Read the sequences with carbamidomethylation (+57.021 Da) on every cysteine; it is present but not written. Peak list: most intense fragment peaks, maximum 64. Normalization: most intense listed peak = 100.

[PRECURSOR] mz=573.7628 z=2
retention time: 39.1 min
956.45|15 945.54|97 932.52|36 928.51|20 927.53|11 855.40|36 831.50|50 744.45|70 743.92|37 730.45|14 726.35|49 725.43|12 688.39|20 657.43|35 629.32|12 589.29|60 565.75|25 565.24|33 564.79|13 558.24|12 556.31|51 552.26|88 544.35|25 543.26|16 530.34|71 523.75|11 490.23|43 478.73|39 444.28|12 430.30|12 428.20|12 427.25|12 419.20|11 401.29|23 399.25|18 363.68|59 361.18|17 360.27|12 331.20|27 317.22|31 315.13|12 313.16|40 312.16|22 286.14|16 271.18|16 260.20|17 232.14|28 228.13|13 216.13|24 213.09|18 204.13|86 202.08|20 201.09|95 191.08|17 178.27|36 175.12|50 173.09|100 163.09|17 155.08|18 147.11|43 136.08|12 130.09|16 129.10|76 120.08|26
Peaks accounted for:
175.12  y1 +R
232.14  y2 +G
361.18  y3 +E
490.23  y4 +E
589.29  y5 +V
726.35  y6 +H
363.68  y6++
855.40  y7 +E
428.20  y7++
956.45  y8 +T
478.73  y8++
191.08  b1 +(+43.01)-F
558.24  b4 +TEH
419.20  y7-H2O++
163.09  a1
120.08  imm F
First choice: (+43.01)-FTEHVEEGR [90%]
Mods: carbamylation on the N-terminus
Formula: C48H71N15O18
Calculated monoisotopic mass: 1145.5102 Da
Precursor error: +0.8 ppm
Explained intensity: 24%
Bond coverage: 8 of 8
Protein's organism: Mus musculus

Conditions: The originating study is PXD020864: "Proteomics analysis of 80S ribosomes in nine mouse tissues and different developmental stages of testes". This sample is of Mus musculus origin. Sample details: material: kidney; time: adult; extract: 80S ribosome (monosome) proteins. The digestion used trypsin. MS2 spectra: HCD, acquired on Orbitrap Fusion Lumos.